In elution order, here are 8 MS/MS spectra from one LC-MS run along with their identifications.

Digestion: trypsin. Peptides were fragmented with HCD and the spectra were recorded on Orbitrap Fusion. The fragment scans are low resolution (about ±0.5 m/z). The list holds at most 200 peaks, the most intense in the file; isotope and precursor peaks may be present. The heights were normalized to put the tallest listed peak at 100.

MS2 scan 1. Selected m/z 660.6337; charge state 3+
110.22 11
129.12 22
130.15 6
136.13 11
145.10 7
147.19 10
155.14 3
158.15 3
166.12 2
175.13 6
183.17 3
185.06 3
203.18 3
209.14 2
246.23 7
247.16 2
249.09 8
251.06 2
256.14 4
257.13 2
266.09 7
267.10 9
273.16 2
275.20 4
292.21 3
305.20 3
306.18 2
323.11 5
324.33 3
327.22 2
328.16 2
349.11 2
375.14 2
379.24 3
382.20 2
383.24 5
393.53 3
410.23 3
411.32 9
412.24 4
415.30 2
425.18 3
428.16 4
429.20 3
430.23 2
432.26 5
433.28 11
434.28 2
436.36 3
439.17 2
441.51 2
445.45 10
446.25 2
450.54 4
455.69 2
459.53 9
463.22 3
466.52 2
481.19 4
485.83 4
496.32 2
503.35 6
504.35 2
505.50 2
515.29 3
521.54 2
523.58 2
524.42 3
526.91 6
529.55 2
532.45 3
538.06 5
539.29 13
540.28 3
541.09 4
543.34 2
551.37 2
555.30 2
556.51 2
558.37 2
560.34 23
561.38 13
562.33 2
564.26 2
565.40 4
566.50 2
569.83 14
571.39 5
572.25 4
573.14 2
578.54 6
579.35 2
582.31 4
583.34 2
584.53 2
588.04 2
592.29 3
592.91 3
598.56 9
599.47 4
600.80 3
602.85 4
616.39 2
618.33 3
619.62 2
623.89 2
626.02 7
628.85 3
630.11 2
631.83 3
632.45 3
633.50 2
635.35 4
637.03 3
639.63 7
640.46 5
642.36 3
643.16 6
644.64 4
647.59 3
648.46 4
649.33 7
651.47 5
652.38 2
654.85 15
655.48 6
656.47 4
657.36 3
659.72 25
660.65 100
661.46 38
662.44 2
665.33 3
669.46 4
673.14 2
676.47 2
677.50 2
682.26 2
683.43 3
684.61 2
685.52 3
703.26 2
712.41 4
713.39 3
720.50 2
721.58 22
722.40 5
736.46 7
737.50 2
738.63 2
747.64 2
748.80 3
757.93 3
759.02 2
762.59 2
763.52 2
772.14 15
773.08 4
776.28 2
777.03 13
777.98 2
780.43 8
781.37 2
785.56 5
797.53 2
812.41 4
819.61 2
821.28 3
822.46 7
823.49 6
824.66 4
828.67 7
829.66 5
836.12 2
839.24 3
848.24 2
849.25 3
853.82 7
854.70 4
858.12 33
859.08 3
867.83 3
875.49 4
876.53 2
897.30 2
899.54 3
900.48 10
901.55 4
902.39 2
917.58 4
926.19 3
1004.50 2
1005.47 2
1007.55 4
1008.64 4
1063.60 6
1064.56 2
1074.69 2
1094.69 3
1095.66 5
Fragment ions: y1 +K = 147.19, y2 +K = 275.20, y6 = 669.46, y7 +Q = 797.53, y8 +C = 900.48, y9 +Y = 1063.60, y10 2+ +H = 600.80, y13 2+ +PGS = 721.58, y14 2+ +Q = 785.56, y15 3+ +H = 569.83, b2 +SS = 175.13, b4 +VH = 411.32, b5 +Q = 539.29, b8 +PGS = 780.43, b9 2+ +H = 459.53, b10 2+ +Y = 541.09, b14 2+ = 736.46, b15 2+ +A = 772.14, y1-H2O = 129.12, b3-H2O = 256.14, b6-H2O = 618.33, a3 = 246.23, p-H2O 3+ = 654.85, immonium H = 110.22, immonium Y = 136.13, b5 iso1 = 540.28, b8 iso1 = 781.37, y8 iso1 = 901.55, y9 iso1 = 1064.56
Best candidate: SSVHQPGSHYCQGCAYKK (very likely)
Neutral mass: 1978.879 Da

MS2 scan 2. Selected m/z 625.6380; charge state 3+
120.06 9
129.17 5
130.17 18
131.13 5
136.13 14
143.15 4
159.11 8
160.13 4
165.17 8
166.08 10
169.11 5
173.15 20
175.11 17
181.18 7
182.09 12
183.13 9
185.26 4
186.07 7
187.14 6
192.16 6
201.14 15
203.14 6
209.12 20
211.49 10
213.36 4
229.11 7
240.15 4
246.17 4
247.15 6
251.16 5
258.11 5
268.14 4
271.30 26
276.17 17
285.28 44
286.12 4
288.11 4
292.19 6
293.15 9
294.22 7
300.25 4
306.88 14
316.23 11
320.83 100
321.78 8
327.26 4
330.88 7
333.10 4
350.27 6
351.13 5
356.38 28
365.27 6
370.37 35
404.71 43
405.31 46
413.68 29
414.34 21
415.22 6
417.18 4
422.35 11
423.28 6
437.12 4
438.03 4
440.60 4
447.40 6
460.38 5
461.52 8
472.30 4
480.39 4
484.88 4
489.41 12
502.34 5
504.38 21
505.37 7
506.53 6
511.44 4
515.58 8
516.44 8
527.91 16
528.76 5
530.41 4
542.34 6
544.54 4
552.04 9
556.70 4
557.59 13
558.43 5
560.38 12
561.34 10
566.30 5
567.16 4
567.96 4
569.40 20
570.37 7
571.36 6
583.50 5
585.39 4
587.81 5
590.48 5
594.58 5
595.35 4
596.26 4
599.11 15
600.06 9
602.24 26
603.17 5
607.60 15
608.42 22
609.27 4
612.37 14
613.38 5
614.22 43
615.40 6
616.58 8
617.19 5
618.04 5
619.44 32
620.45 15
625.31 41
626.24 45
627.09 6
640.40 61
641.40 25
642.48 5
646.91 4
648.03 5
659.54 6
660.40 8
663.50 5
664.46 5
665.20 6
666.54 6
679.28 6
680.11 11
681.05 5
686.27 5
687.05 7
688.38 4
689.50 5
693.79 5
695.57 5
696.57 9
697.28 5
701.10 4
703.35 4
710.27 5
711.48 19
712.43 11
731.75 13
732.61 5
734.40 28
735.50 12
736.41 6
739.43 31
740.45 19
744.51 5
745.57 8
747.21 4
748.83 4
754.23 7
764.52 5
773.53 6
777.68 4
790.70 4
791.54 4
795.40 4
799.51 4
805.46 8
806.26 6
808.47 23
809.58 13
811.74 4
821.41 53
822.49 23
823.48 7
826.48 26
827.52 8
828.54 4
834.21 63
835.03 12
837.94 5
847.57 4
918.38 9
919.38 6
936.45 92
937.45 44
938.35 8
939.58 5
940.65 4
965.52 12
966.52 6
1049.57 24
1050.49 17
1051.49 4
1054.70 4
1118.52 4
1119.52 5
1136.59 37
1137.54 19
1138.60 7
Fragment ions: y1 +R = 175.11, y2 +T = 276.17, y3 +E = 405.31, y4 +V = 504.38, y5 +D = 619.44, y6 +D = 734.40, y7 +S = 821.41, y8 +D = 936.45, y9 +L = 1049.57, y10 +S = 1136.59, b3 +RAH = 365.27, b4 +G = 422.35, b5 +F = 569.40, b5 2+ = 285.28, b6 +A = 640.40, b6 2+ = 320.83, b7 +V = 739.43, b7 2+ = 370.37, b8 +S = 826.48, b10 +LD = 1054.70, b10 2+ = 527.91, b8-H2O = 808.47, a1 = 129.17, a6 = 612.37, a7 = 711.48, immonium F = 120.06, y4 iso1 = 505.37, b5 iso1 = 570.37, y5 iso1 = 620.45, b6 iso1 = 641.40, y6 iso1 = 735.50, b7 iso1 = 740.45, b8-H2O iso1 = 809.58, y7 iso1 = 822.49, b8 iso1 = 827.52, y8 iso1 = 937.45, y9 iso1 = 1050.49, y10 iso1 = 1137.54
Best candidate: RAHGFAVSLDSDDVETR (near certain)
Theoretical neutral mass: 1873.8919 Da
Error: +0.2 ppm
Neutral mass: 1873.892 Da

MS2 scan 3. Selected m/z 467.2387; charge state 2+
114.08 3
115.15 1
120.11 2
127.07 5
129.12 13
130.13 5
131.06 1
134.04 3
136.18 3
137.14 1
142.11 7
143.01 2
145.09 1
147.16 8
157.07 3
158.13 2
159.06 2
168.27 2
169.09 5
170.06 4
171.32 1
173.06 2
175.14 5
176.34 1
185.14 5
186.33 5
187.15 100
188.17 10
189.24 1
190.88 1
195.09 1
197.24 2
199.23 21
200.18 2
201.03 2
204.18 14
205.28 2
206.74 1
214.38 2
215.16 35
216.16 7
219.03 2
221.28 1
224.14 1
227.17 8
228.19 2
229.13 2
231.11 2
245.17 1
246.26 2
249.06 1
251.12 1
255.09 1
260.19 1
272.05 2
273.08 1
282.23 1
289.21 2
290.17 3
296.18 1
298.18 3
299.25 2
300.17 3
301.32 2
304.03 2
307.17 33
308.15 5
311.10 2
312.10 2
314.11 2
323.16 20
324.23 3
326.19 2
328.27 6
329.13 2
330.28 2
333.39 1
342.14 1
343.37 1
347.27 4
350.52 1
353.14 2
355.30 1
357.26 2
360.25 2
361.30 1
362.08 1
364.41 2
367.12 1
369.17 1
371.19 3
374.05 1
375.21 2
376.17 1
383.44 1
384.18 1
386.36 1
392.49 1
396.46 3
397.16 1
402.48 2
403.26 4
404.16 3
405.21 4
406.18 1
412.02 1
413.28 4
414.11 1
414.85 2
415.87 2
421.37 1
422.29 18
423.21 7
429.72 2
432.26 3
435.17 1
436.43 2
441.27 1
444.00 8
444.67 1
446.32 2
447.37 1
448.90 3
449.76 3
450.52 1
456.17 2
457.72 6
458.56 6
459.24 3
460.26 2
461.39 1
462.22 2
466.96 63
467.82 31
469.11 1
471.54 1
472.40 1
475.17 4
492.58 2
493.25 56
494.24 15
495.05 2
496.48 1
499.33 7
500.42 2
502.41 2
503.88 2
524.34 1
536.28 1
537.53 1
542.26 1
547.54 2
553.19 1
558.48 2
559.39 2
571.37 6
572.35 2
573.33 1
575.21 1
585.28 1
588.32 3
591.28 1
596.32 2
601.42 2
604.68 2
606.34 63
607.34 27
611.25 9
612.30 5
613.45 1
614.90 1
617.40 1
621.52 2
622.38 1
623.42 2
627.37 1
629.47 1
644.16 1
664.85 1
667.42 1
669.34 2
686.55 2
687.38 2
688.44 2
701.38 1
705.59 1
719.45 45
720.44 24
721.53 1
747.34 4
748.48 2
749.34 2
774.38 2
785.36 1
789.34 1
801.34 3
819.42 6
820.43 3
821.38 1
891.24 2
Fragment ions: y1 +K = 147.16, y2 +G = 204.18, y3 +C = 307.17, y4 +D = 422.29, y5 +A = 493.25, y6 +I = 606.34, y7 +I = 719.45, b2 +DV = 215.16, b3 +I = 328.27, y1-H2O = 129.12, y3-NH3 = 290.17, y4-NH3 = 405.21, y6-H2O = 588.32, a2 = 187.15, a3 = 300.17, y4-NH3 iso1 = 406.18, y5 iso1 = 494.24, y6 iso1 = 607.34, y7 iso1 = 720.44
Best candidate: DVIIADCGK (very likely)
Neutral mass: 932.463 Da

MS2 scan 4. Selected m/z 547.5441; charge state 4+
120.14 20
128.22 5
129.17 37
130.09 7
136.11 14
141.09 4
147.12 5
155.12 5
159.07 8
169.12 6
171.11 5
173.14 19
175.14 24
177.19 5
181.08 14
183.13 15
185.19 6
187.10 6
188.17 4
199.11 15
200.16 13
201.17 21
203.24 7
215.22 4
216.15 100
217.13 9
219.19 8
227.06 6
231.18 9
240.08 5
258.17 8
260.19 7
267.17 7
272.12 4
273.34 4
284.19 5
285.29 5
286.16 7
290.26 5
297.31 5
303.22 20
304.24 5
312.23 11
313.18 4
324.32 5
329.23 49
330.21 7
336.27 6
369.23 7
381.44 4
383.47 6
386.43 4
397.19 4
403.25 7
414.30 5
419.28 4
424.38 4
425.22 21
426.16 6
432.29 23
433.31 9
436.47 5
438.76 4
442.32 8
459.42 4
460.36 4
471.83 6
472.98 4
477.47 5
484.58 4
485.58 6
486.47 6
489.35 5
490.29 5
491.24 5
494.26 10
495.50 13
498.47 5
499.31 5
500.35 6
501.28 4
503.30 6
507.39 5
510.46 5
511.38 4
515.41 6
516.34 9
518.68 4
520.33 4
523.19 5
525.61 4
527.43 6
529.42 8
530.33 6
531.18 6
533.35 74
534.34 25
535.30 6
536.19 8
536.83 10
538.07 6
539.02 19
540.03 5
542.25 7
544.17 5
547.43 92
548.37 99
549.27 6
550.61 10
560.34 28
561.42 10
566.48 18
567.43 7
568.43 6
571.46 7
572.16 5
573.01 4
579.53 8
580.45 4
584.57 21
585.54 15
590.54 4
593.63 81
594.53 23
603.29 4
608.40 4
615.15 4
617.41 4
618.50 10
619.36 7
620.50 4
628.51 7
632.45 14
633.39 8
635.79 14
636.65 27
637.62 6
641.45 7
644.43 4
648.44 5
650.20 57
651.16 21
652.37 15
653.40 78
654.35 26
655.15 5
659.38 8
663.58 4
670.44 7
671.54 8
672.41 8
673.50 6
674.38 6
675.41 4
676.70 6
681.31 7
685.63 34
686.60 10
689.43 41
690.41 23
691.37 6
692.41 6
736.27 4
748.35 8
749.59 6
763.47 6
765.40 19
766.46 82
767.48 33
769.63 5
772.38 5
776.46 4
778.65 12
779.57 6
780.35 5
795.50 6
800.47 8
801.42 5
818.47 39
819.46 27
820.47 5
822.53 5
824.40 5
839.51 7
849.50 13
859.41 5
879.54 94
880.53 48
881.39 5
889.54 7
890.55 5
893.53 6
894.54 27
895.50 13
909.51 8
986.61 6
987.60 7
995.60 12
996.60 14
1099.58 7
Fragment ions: y1 +R = 175.14, y2 +Q = 303.22, y3 +E = 432.29, y4 +T = 533.35, y5 +V = 632.45, y6 +G = 689.43, y7 +E = 818.47, b3 +KAP = 297.31, b6 +ILF = 670.44, b11 2+ = 650.20, b12 2+ +A = 685.63, b14 2+ +EG = 778.65, y4-NH3 = 516.34, y7-H2O = 800.47, b2-NH3 = 183.13, b10-H2O 2+ = 584.57, b10 2+ or y15 3+ = 593.63, immonium F = 120.14, immonium Y = 136.11, y4 iso1 = 534.34, y6 iso1 = 690.41, y7 iso1 = 819.46
Best candidate: KAPILFHYTNLAEGVTEQR (near certain)
Theoretical neutral mass: 2186.1484 Da
Error: -0.5 ppm
Neutral mass: 2186.147 Da

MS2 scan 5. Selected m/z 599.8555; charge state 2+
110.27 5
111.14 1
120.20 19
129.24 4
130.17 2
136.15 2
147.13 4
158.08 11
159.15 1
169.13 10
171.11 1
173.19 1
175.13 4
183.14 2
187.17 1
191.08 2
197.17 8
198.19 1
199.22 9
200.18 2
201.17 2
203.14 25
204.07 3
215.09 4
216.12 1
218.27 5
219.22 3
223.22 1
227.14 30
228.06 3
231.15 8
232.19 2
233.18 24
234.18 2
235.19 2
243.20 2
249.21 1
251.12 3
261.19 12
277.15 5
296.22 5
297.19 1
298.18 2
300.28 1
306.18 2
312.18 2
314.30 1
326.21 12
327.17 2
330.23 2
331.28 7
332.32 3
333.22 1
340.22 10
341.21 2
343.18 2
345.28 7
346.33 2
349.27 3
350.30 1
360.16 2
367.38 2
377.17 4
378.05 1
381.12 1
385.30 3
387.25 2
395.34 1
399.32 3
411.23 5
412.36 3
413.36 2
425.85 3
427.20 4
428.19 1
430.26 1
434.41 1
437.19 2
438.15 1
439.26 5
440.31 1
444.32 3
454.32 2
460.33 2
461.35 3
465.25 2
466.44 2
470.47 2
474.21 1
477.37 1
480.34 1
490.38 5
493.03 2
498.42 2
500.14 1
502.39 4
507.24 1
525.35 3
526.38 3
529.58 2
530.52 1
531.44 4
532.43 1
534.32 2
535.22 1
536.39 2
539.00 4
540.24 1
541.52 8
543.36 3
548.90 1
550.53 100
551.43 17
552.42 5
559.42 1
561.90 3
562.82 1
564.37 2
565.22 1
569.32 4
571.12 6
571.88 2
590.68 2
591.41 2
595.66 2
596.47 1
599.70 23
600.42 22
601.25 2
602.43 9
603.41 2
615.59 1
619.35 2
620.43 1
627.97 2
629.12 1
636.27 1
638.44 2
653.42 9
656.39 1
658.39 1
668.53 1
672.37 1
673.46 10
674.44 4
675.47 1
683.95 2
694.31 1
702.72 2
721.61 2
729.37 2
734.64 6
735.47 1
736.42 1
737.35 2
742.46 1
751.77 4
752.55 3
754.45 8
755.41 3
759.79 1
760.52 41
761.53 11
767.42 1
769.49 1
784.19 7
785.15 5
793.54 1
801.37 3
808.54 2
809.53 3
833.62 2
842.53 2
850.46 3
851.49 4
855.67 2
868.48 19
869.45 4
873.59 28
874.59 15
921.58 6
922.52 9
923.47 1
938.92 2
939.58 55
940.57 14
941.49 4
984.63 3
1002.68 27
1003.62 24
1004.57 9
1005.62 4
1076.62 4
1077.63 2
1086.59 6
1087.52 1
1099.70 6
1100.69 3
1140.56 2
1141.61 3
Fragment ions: y1 +K = 147.13, y2 +A = 218.27, y3 +L = 331.28, y4 +I = 444.32, y5 +S = 531.44, y6 +A = 602.43, y7 +A = 673.46, y8 +S = 760.52, y9 +I = 873.59, y10 +E = 1002.68, y11 +P = 1099.70, y11 2+ = 550.53, b2 +VP = 197.17, b3 +E = 326.21, b4 +I = 439.26, b5 +S = 526.38, b9 = 868.48, y2-NH3 = 201.17, y10-H2O = 984.63, b8-H2O = 737.35, b9-H2O = 850.46, a2 = 169.13, a4 = 411.23, b4 iso1 = 440.31, y5 iso1 = 532.43, y6 iso1 = 603.41, y7 iso1 = 674.44, y8 iso1 = 761.53, b9 iso1 = 869.45, y9 iso1 = 874.59, y11 iso1 = 1100.69
Best candidate: VPEISAASILAK (near certain)
Theoretical neutral mass: 1197.6969 Da
Error: -0.4 ppm
Neutral mass: 1197.696 Da

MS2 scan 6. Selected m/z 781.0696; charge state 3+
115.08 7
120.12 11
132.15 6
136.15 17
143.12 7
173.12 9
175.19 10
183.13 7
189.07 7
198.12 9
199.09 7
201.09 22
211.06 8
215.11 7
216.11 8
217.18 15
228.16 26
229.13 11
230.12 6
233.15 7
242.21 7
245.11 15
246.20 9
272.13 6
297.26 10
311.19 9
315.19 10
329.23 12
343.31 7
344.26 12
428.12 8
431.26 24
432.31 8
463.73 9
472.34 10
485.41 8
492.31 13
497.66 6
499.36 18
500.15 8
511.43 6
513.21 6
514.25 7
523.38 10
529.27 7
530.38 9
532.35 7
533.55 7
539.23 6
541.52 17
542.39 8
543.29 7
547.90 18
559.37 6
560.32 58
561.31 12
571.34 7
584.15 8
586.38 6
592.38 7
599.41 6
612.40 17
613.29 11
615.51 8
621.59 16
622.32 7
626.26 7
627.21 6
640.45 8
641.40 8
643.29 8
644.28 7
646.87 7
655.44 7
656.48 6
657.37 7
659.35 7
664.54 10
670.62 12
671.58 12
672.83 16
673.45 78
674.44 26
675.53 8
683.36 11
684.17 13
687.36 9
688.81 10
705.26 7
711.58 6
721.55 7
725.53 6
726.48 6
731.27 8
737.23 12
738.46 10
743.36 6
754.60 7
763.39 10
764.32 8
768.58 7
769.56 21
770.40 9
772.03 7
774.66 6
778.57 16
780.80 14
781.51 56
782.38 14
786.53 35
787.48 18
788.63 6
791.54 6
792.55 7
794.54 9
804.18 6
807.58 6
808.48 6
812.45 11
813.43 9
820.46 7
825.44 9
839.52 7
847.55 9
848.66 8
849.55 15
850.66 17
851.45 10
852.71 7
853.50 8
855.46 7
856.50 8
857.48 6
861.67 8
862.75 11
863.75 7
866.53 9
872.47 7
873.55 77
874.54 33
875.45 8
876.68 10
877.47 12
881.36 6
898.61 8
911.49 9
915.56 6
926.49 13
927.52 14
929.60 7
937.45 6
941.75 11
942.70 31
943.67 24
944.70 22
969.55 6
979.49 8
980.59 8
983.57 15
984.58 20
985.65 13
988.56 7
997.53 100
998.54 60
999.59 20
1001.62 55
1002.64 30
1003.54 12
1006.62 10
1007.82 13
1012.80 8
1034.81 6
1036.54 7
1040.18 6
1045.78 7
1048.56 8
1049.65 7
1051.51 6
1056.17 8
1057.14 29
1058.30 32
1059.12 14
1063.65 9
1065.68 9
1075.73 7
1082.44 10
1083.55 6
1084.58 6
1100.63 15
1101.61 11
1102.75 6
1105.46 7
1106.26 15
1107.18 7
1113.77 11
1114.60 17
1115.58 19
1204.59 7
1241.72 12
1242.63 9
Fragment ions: y1 +R = 175.19, y2 +A = 246.20, y4 +NA = 431.26, y5 +E = 560.32, y6 +L = 673.45, y7 +L = 786.53, y8 +S = 873.55, y9 +Q = 1001.62, y10 +V = 1100.63, y12 2+ +PF = 672.83, y19 2+ = 1057.14, y20 2+ +L = 1113.77, b5 = 612.40, b6 +A = 683.36, b7 +E = 812.45, b8 +N = 926.49, b9 +A = 997.53, b9 2+ = 499.36, b10 2+ +P = 547.90, b11 +F = 1241.72, b11 2+ = 621.59, b14 2+ +VQS = 778.57, y2-H2O = 228.16, y9-NH3 = 984.58, b9-H2O = 979.49, y18 2+ or y9-H2O = 983.57, immonium F = 120.12, y4 iso1 = 432.31, y5 iso1 = 561.31, y6 iso1 = 674.44, y7 iso1 = 787.48, y8 iso1 = 874.54, y9-NH3 iso1 = 985.65, b9 iso1 = 998.54, y9 iso1 = 1002.64, y10 iso1 = 1101.61, b11 iso1 = 1242.63
Best candidate: DLFVHAENAPFVQSLLENAAR (near certain)
Theoretical neutral mass: 2340.1862 Da
Error: +0.3 ppm
Neutral mass: 2340.187 Da

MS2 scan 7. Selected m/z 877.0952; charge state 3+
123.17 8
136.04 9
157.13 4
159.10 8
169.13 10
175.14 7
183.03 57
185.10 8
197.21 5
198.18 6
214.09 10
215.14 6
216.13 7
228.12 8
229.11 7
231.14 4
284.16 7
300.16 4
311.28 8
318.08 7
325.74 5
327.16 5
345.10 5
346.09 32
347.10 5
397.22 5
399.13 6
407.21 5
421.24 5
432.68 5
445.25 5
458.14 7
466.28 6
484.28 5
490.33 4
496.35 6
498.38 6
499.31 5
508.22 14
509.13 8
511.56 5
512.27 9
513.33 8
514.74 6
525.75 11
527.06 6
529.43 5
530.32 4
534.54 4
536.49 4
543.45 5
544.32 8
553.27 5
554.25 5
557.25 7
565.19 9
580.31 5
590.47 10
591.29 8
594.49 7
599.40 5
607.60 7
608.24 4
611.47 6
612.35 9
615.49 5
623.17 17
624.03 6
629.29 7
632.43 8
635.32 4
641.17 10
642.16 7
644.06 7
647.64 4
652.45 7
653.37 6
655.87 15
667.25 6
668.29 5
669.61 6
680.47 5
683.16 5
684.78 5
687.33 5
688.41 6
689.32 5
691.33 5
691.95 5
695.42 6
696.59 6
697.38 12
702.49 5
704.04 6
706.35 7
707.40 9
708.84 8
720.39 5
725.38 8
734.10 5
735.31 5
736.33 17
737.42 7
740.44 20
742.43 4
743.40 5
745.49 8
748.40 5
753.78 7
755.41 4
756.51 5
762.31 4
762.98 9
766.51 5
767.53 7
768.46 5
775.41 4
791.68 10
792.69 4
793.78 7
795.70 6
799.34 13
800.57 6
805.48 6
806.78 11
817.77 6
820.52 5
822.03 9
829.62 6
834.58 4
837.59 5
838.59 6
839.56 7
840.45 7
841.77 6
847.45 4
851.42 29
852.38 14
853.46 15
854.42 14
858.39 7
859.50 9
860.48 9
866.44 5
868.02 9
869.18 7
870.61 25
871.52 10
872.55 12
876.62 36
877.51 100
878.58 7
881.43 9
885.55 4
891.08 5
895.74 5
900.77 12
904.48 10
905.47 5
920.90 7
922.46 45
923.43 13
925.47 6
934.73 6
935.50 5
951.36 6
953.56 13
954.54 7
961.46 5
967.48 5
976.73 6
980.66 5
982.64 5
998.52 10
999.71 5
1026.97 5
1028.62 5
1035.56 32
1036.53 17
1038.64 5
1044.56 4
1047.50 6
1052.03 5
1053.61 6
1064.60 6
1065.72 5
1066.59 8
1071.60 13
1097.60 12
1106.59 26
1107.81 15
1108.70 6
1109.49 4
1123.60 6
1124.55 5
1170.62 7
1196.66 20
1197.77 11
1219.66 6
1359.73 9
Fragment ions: y1 +R = 175.14, y3 +CE = 407.21, y4 +T = 508.22, y6 +LD = 736.33, y7 +D = 851.42, y8 +A = 922.46, y9 +L = 1035.56, y10 +A = 1106.59, y11 +L = 1219.66, b2 +VN = 214.09, b3 +P = 311.28, b6 +ADD = 612.35, b9 +IEV = 953.56, b10 +I = 1066.59, y1-H2O = 157.13, y4-H2O = 490.33, y8-H2O = 904.48, b2-NH3 = 197.21, b7-H2O = 707.40, b7 or y13 2+ = 725.38, y6 iso1 = 737.42, y7 iso1 = 852.38, y8 iso1 = 923.43, b9 iso1 = 954.54, y9 iso1 = 1036.53
Best candidate: VNPADDIEVINTELALADLDTCER (very likely)
Neutral mass: 2628.264 Da

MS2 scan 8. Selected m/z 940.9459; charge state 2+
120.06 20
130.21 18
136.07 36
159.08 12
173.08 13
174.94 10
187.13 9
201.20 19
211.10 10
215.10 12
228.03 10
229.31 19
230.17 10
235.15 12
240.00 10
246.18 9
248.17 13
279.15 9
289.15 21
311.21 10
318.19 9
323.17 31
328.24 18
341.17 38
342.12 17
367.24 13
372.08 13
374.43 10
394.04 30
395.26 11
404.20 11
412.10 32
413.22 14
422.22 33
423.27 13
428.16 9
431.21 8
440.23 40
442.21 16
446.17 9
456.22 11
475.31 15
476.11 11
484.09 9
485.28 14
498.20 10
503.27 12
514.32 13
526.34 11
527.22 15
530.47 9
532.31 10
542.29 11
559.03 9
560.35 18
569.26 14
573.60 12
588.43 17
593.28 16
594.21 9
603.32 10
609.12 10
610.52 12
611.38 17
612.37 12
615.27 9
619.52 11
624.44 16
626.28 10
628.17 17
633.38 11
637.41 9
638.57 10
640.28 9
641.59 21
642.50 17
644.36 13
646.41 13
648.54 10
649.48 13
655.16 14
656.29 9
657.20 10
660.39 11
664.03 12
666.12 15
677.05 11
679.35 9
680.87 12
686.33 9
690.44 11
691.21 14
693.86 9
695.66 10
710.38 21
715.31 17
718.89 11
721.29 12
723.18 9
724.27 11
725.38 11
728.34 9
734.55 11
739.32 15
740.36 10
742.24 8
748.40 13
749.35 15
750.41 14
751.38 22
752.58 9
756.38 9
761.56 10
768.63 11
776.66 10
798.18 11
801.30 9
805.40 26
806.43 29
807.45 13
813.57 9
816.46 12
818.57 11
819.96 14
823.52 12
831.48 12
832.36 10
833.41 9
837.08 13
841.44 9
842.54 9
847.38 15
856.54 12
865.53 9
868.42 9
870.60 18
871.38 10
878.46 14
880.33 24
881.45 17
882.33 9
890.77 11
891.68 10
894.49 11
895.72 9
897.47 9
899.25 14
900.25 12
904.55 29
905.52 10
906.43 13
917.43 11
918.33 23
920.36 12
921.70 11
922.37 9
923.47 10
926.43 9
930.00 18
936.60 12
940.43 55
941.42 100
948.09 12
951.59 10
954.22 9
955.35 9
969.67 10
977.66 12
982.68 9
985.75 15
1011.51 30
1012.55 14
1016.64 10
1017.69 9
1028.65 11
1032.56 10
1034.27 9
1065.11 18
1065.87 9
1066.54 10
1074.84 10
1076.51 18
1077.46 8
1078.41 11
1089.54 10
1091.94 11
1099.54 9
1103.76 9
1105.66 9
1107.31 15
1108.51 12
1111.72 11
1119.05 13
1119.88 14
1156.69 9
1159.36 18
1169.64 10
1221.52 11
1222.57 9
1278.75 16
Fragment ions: y2 +NR = 289.15, y3 +D = 404.20, y4 +A = 475.31, y5 +I = 588.43, y6 +Y = 751.38, y7 +E = 880.33, y8 +M = 1011.51, y10 +PL = 1221.52, y10 2+ = 611.38, y11 +G = 1278.75, b3 +(pyro)-QQT = 341.17, b4 +V = 440.23, b5 +Y = 603.32, b6 +G = 660.39, b3-H2O = 323.17, b4-H2O = 422.22, b7-H2O = 739.32, immonium Y = 136.07, y7 iso1 = 881.45, y8 iso1 = 1012.55, y10 iso1 = 1222.57
Best candidate: (pyro)-QQTVYGPLMEYIADNR (near certain)
Theoretical neutral mass: 1879.8774 Da
Error: -0.1 ppm
Neutral mass: 1879.877 Da